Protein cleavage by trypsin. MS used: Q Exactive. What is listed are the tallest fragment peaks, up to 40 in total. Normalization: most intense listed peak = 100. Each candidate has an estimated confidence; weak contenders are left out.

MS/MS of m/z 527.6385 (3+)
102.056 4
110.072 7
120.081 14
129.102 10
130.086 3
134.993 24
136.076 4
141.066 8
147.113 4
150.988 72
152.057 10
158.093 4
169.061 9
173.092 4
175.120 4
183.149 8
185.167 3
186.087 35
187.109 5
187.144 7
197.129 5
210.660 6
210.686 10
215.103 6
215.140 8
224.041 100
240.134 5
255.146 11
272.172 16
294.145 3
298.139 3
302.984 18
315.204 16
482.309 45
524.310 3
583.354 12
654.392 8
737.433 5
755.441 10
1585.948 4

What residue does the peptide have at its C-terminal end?
R = arginine.

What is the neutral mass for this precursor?
The neutral mass is 1579.894 Da, from (m/z − 1.00728) × 3.

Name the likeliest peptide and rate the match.
ANVDVLTLTATPIPR [99%]

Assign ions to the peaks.
175.12 y1
272.17 y2
482.31 y4
583.35 y5
654.39 y6
755.44 y7
186.09 b2
255.15 y2-NH3
737.43 y7-H2O
169.06 b2-NH3
158.09 a2

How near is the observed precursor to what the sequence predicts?
A theoretical m/z of 527.6384 puts the error at +0.2 ppm.

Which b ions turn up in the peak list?
b2.

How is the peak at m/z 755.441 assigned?
That's y7 at m/z 755.441, in other words the last 7 residues (TATPIPR), charge 1+.